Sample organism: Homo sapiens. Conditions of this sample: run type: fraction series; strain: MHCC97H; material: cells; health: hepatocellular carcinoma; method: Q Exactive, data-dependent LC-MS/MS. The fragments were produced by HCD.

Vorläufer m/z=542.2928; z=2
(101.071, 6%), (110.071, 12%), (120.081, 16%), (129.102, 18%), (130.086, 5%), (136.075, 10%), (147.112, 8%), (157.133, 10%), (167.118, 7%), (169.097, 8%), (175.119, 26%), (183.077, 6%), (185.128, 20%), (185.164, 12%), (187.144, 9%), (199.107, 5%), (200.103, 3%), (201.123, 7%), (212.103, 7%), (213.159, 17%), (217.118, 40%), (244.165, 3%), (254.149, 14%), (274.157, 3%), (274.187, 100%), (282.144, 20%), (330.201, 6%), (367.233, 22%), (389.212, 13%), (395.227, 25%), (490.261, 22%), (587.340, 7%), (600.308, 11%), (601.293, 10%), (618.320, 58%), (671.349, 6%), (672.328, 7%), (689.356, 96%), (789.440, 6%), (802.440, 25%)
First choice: [Gln->pyro-Glu]-QAVLAQTDVR [0.99]
Theoretical neutral mass: 1082.5720 Da
Error: -0.9 ppm
Backbone bonds with an ion: 8 of 9
Order not fixed by the main ion series: Q1-A2
Interpreted peaks:
- y2, 274.187
- y6, 689.356
- y5, 618.320
- y1, 175.119
- b4, 395.227
- y7, 802.440
- a4, 367.233
- y4, 490.261
- b3, 282.144
- internal LA, 185.128
- internal VL, 213.159
- a3, 254.149
- y3, 389.212
- internal VL-CO, 185.164
- y5-H2O, 600.308
- y5-NH3, 601.293
- internal LA-CO, 157.133
- y6-NH3, 672.328
- b2, 183.077
- Imm-Q, 101.071
- y6-H2O, 671.349
- internal AQ, 200.103